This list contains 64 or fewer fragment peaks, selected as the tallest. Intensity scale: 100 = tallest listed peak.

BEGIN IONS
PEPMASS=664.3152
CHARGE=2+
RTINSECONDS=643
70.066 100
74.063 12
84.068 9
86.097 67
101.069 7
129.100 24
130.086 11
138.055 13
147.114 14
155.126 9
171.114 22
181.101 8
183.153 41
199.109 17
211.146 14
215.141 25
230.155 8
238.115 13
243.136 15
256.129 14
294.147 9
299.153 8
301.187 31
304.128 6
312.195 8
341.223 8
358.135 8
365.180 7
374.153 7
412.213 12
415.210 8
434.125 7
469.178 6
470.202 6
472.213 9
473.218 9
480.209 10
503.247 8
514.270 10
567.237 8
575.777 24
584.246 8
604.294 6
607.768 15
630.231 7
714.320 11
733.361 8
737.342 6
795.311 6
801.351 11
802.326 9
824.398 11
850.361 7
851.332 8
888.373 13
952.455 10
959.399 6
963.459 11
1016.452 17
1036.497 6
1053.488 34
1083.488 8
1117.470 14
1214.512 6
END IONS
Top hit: LPTGASSFSDAM[Oxidation]K
Estimated probability: 99%
Close rivals: none
PTMs: oxidation on M12
Molecular formula: C56H90N14O21S
Precursor error: +2.5 ppm
Intensity explained: 66%
Cleavages seen: 12 of 12
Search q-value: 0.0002
Protein match: Enolase (LOC552678, A0A7M7SRI2)
Position in protein: 172-184
Taxon: Apis mellifera
Measured neutral mass: 1326.616 Da
Explained peaks: 70.066 -> immonium P, 86.097 -> immonium L/I, 129.100 -> y(1)-H2O, 130.086 -> y(1)-NH3, 147.114 -> y(1), 171.114 -> internal PT-CO, 183.153 -> a(2), 199.109 -> internal PT, 211.146 -> b(2), 238.115 -> internal PTG-H2O, 256.129 -> internal PTG, 294.147 -> y(2), 301.187 -> y(3)-CH4SO, 312.195 -> b(3), 365.180 -> y(3), 480.209 -> y(4), 503.247 -> y(5)-CH4SO, 567.237 -> y(5), 575.777 -> y(12)-CH4SO++, 607.768 -> y(12)++, 714.320 -> y(6), 737.342 -> y(7)-CH4SO, 801.351 -> y(7), 888.373 -> y(8), 959.399 -> y(9), 963.459 -> b(10), 1016.452 -> y(10), 1053.488 -> y(11)-CH4SO, 1117.470 -> y(11), 1214.512 -> y(12)

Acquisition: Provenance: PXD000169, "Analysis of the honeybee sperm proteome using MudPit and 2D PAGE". Sample: Apis mellifera. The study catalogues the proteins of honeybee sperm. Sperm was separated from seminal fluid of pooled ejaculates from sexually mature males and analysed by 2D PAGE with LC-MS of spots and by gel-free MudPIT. Semen from mature males pooled, sperm pelleted by repeated centrifugation in Hayes solution; trypsin digestion; MudPIT: strong cation exchange then C18 reverse-phase HPLC on Agilent QTOF; 2D PAGE spots on C18 with Agilent ion trap. Digested with trypsin.